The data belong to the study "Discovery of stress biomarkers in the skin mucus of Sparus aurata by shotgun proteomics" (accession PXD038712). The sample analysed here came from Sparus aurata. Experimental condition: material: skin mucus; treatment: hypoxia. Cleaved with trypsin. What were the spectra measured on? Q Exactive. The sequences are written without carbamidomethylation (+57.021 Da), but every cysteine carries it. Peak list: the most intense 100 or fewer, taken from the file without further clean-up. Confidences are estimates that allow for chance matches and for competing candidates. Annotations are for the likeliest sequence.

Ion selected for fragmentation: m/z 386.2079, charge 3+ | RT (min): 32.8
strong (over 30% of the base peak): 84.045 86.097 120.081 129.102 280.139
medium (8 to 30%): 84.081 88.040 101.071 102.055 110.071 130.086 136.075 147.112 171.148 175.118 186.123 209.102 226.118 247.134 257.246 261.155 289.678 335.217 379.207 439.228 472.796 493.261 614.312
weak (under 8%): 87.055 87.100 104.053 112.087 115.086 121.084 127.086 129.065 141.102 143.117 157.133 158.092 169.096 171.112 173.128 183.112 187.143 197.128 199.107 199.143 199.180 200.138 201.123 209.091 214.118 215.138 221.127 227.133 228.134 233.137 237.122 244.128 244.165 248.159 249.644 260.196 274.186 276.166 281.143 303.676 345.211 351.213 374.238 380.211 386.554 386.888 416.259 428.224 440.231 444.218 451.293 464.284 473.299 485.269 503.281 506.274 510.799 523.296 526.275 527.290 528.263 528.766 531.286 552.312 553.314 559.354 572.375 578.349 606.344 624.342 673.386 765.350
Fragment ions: 147.11: y_1, 261.16: y_2, 374.24: y_3, 503.28: y_4, 209.10: b_2, 280.14: b_3, 379.21: b_4, 526.28: b_5, 129.10: y_1-H2O, 130.09: y_1-NH3, 244.13: y_2-NH3, 485.27: y_4-H2O, 614.31: y_5-NH3, 351.21: a_4, 84.05: imm(E-H2O), 84.08: imm(K-NH3), 86.10: imm(L/I), 87.06: imm(N), 101.07: imm(Q), 102.06: imm(E), 110.07: imm(H), 120.08: imm(F), 87.10: imm(L/I) 13C, 121.08: imm(F) 13C, 281.14: b_3 13C, 380.21: b_4 13C
Rank 1: AHAVFQEINK
Est. probability: 0.99
Modifications: none; Bond coverage: 8 of 9; Protein match: Podocan (PODN, A0A671UXV2); Position in protein: 14-23; Organism: Sparus aurata; Precursor neutral mass: 1155.602 Da